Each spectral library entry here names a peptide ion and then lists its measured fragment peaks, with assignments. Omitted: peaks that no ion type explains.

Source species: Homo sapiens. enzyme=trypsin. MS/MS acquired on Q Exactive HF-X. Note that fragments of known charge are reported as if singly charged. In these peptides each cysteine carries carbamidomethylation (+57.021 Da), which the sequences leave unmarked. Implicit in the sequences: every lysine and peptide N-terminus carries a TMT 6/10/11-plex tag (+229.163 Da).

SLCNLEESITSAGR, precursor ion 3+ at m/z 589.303
102.055 21 imm. E
112.087 5 imm. R-NH3
133.043 21 imm. C(cam)
158.093 14 y1-NH3
173.129 12 internal SI-CO
175.119 25 y1
183.113 6 internal SI-H2O
201.124 7 internal SI
215.114 11 y2-NH3
215.139 7 internal IT
230.171 49 cleaved tag
232.141 6 y2
241.082 6 internal EE-H2O
243.135 6 internal LE
259.093 6 internal EE
286.152 8 y3-NH3
303.178 12 y3
317.203 22 b1
390.210 26 y4
402.292 10 a2
430.287 50 b2
474.232 6 y5-NH3
491.258 67 y5
562.324 10 a3
604.342 19 y6
676.367 17 a4
691.375 35 y7
704.361 100 b4
789.451 11 a5
802.407 10 y8-H2O
817.445 24 b5
820.418 32 y8
931.450 7 y9-H2O
949.461 7 y9
1144.553 7 b8-H2O
Match probability: 99%

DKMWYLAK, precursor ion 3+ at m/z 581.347
136.076 35 imm. Y
159.092 8 imm. W
230.171 100 cleaved tag
345.198 21 b1
376.277 42 y1
447.314 42 y2
560.398 32 y3
674.461 14 a2
702.457 22 b2
723.462 25 y4
805.502 29 a3
833.497 29 b3
1019.578 46 b4
1154.648 5 a5
1182.642 41 b5
1366.766 6 b7
Match probability: 99%

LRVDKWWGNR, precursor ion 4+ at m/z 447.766
112.087 12 imm. R-NH3
158.093 8 y1-NH3
159.092 55 imm. W
175.119 34 y1
230.171 65 cleaved tag
272.136 5 y2-NH3
329.158 5 y3-NH3
343.255 7 b1
346.184 28 y3
482.330 15 b2-NH3
499.357 14 b2
515.237 5 y4-NH3
532.264 26 y4
696.426 11 b4-NH3
713.452 66 b4
718.344 15 y5
1042.716 6 a5
1053.686 24 b5-NH3
1070.713 6 b5
1075.602 27 y6
1190.630 8 y7
1239.767 6 b6-NH3
1289.698 6 y8
1499.893 6 b8
1788.045 100 parent
Match probability: 99%